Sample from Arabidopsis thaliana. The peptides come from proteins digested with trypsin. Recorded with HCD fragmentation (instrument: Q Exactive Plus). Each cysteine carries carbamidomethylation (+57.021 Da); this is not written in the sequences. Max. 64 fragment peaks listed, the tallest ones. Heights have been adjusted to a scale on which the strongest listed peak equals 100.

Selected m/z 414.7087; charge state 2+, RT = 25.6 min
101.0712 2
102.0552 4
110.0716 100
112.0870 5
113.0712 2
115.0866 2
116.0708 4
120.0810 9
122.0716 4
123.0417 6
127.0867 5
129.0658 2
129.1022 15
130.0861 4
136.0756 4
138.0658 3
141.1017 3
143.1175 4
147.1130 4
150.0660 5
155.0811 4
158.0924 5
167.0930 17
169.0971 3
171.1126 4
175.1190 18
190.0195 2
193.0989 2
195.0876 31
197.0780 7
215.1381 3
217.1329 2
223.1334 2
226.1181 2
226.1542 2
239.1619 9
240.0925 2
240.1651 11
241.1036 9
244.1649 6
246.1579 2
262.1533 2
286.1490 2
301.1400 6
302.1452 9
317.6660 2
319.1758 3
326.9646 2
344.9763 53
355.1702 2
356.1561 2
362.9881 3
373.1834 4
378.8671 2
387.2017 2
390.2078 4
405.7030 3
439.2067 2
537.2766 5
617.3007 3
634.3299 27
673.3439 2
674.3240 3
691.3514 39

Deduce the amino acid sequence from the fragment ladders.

The precursor ion at m/z 414.7087 carries charge 2+, so its neutral mass is 827.403 Da.

y series (read from the C-terminus; start 19.018, water plus a proton):
y1 175.1190: +156.1012 = R
y2 262.1533: +87.0343 = S
y3 390.2078: +128.0545 = Q
y4 537.2766: +147.0688 = F
y5 634.3299: +97.0533 = P
y6 691.3514: +57.0215 = G
End of the y ladder to MH+: 137.06 = H

Stepping through the b ions from the N-terminus, beginning from a proton (1.007):
b2 195.0876: +194.0803 = tentatively G + H, order unknown
b4 439.2067: +244.1191 = tentatively F + P, or L/I + M, order unknown
From the last b ion to the whole peptide (MH+ - H2O): 371.19 = a gap, not read here

So the match is HGPFQSR, and its mass works out to 827.404 Da.

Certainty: confident
Fragment assignments:
m/z 101.0712: imm(Q)
m/z 110.0716: imm(H)
m/z 112.0870: imm(R-NH3)
m/z 120.0810: imm(F)
m/z 127.0867: int. GP-CO
m/z 155.0811: int. GP
m/z 158.0924: y1-NH3
m/z 167.0930: a2
m/z 175.1190: y1
m/z 195.0876: b2
m/z 262.1533: y2
m/z 317.6660: y5²⁺
m/z 373.1834: y3-NH3
m/z 390.2078: y3
m/z 405.7030: precursor-H2O²⁺
m/z 439.2067: b4
m/z 537.2766: y4
m/z 617.3007: y5-NH3
m/z 634.3299: y5
m/z 673.3439: y6-H2O
m/z 674.3240: y6-NH3
m/z 691.3514: y6